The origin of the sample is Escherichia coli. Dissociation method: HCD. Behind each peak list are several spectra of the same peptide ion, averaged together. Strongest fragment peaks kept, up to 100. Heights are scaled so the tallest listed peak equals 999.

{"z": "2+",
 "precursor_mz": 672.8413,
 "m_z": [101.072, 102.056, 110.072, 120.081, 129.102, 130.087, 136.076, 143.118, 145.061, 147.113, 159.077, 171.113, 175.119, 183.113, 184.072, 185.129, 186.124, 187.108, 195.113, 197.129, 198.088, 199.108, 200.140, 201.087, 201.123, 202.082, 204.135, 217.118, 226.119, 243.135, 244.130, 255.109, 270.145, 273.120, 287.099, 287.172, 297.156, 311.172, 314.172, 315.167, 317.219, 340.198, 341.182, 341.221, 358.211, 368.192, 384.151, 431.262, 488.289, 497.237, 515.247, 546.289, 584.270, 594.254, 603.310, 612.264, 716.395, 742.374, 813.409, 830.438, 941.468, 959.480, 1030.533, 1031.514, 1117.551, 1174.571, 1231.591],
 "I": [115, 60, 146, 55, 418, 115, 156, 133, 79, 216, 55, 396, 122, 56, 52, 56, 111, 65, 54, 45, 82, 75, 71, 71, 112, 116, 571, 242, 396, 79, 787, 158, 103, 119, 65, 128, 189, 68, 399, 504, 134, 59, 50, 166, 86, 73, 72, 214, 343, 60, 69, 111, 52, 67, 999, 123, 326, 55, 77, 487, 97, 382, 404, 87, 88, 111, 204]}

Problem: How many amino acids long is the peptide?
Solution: The peptide has 14 residues.

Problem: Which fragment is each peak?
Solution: 102.056 is immonium E, 129.102 is y1-H2O+, 130.087 is y1-NH3+, 143.118 is a2+, 145.061 is int GS, 147.113 is y1+, 159.077 is int SA, 171.113 is b2+, 184.072 is int GGS-H2O, 186.124 is y2-H2O+, 187.108 is y2-NH3+, 200.140 is a3+, 201.087 is int AE, 202.082 is int GGS, 204.135 is y2+, 273.120 is int GGSA, 287.099 is int GDN, 287.172 is a4+, 297.156 is b4-H2O+, 315.167 is b4+, 317.219 is y3+, 368.192 is b5-H2O+, 431.262 is y4+, 497.237 is b6-H2O+, 515.247 is b6+, 546.289 is y5+, 603.310 is y6+, 612.264 is b7-NH3+, 716.395 is y7+, 742.374 is b8+, 813.409 is y8-NH3+, 830.438 is y8+, 941.468 is y9-H2O+, 959.480 is y9+, 1117.551 is y11+, 1174.571 is y12+, 1231.591 is y13+

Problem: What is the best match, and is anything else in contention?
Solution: LGGSAENIGDNLGK [high]

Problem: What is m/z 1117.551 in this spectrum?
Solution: The peak at m/z 1117.551 is the ion y11+, which here means the last 11 residues (SAENIGDNLGK), charge 1+.

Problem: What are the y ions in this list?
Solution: y1, y2, y3, y4, y5, y6, y7, y8, y9, y11, y12 and y13.